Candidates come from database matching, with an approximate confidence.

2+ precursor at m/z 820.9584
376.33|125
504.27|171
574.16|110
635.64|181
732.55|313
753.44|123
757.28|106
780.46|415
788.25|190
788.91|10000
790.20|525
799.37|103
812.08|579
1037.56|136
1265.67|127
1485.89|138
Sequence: [+229.1629]-M[+15.9949]NLQEYIQK[+229.1629]
Certainty: 0.90
Mods: a TMT 6/10/11-plex tag on the N-terminus, oxidation on M1 and a TMT 6/10/11-plex tag on K9; Formula: C67[13C]8H123N15[15N]2O21S; Mass error: +0.8 ppm; Matched intensity: 14%; Cleavages seen: 5 of 8; Protein: Ubiquitinconjugating enzyme subfamily protein (PAPYR_6789, A0ABQ8UK41); Protein positions: 708-716; Species: Paratrimastix pyriformis; Precursor neutral mass: 1639.902 Da; Order not shown by the fragments: M1-L3, Y6-I7
Identified fragments:
| m/z | ion |
|---|---|
| 376.33 | y1 |
| 504.27 | y2 |
| 732.55 | b4 |
| 780.46 | y4 |
| 812.08 | p-H2O^2+ |
| 1037.56 | y6 |
| 1265.67 | b8 |

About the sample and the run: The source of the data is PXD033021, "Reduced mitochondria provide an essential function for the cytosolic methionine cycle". The sample was sourced from Paratrimastix pyriformis. Experimental condition: material: cells; tmt channels: differential centrifugation subcellular fractions (LOPIT). Enzyme used for proteolysis: trypsin. Spectra from Orbitrap Fusion, fragmentation method CID. Fragments were measured at unit resolution, so match them within 0.5 m/z.